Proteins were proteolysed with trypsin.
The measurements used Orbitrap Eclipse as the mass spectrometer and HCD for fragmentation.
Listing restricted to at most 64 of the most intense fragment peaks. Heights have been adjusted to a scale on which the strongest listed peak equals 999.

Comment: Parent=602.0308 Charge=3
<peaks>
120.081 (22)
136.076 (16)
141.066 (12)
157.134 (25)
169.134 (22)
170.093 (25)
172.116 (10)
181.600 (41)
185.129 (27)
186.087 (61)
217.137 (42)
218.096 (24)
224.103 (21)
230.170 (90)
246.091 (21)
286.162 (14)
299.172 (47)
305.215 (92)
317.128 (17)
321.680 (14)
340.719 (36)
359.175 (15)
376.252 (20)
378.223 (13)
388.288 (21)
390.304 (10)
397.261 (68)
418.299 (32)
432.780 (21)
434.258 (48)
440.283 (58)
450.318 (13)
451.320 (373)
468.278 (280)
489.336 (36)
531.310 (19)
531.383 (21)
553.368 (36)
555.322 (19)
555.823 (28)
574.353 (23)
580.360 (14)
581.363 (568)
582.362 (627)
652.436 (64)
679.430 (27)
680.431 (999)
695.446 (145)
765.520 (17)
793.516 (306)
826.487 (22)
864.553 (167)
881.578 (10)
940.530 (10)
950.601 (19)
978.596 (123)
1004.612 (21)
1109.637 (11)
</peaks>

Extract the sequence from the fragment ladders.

The precursor at m/z 602.0308 with charge 3+ has a neutral mass of 1803.071 Da.

The y series goes from the C-terminus, and its starting value is water plus a proton (19.018):
y1 451.320: +432.302 = K(+304.21)
y2 582.362: +131.042 = M
y3 695.446: +113.084 = L/I
y4 826.487: +131.041 = M
y5 940.530: +114.043 = N
From the last y ion to the intact peptide (MH+): 863.55 = an open gap

The b-ion series, read from the N-terminus, with a start of 1.007 (one proton):
b1 468.278: +467.271 = Y with the terminal +304.21
b2 581.363: +113.085 = L/I
b3 680.431: +99.068 = V
b4 793.516: +113.085 = L/I
b5 864.553: +71.037 = A
b6 978.596: +114.043 = N
b7 1109.637: +131.041 = M
From the last b ion up to MH+ less water: 676.43 = an open gap

The peptide that matches is [TMTpro]-YLVLANMLMK[TMTpro], with a calculated mass of 1803.065 Da. The masses do not tell L from I, so that choice is not read from the ladders.

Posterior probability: 0.99
Marked peaks: 136.076 Imm-Y, 157.134 LA-CO internal, 185.129 LA internal, 186.087 AN internal, 218.096 NM-CO internal, 246.091 NM internal, 299.172 LAN internal, 305.215 cleaved tag, 317.128 ANM internal, 359.175 NML internal, 440.283 a1, 451.320 y1, 468.278 b1, 553.368 a2, 581.363 b2, 582.362 y2, 652.436 a3, 680.431 b3, 695.446 y3, 765.520 a4, 793.516 b4, 826.487 y4, 864.553 b5, 940.530 y5, 950.601 a6, 978.596 b6, 1109.637 b7